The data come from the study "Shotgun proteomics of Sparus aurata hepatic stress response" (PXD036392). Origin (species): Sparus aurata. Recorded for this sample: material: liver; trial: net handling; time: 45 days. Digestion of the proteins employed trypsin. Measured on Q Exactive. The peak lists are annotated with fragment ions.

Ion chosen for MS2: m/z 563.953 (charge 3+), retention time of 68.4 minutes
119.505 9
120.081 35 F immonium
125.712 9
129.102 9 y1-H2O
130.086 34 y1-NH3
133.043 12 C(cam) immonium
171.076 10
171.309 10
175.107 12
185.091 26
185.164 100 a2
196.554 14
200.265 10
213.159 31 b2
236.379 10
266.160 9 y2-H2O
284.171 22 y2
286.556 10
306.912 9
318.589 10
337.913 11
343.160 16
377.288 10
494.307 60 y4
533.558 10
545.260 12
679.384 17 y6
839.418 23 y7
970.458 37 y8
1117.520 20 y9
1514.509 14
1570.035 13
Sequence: LVTTSAFMC(cam)NAPIHK
Match confidence: almost certain
Mods: carbamidomethylation on C9
Calculated monoisotopic mass: 1688.8378 Da
Intensity explained: 65%
Backbone bonds with an ion: 7 of 14
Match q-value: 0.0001
Protein match: Si:ch211-153b23.5 (si:ch211-153b23.5, A0A671W9C1)
Residues: 194-208
Precursor neutral mass: 1688.837 Da
Stretches of unproven order: L1-V2, T3-A6, N10-A11, P12-I13, H14-K15